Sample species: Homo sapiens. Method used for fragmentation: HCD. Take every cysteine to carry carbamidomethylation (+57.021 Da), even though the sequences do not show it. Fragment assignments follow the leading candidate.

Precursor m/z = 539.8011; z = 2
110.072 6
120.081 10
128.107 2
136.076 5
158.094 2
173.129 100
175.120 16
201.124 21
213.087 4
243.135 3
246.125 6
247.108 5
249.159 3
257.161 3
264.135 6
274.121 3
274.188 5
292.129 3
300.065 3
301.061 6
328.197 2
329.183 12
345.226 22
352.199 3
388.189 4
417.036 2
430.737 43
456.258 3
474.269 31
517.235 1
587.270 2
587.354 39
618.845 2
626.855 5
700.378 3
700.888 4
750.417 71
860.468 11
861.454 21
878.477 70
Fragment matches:
m/z 175.120: y1
m/z 274.188: y2
m/z 345.226: y3
m/z 474.269: y4
m/z 587.354: y5
m/z 750.417: y6
m/z 878.477: y7
m/z 201.124: b2
m/z 329.183: b3
m/z 158.094: y1-NH3
m/z 257.161: y2-NH3
m/z 328.197: y3-NH3
m/z 456.258: y4-H2O
m/z 860.468: y7-H2O
m/z 861.454: y7-NH3
m/z 430.737: y7-H2O++
m/z 173.129: a2
m/z 243.135: LE internal
m/z 264.135: QY-CO internal
m/z 292.129: QY internal
m/z 136.076: Y immonium
Putative IDs:
* SIQYLEAVR (confidence 99%)
PTMs: none | Chemical formula: C48H79N13O15 | Error: +5.4 ppm | Share of listed intensity explained: 87% | Backbone bonds with an ion: 7 of 8 | Protein match: Aminoacylase-1 (ACY1, Q03154) | Location: 118-126 | Residues whose order the peaks leave open: S1-I2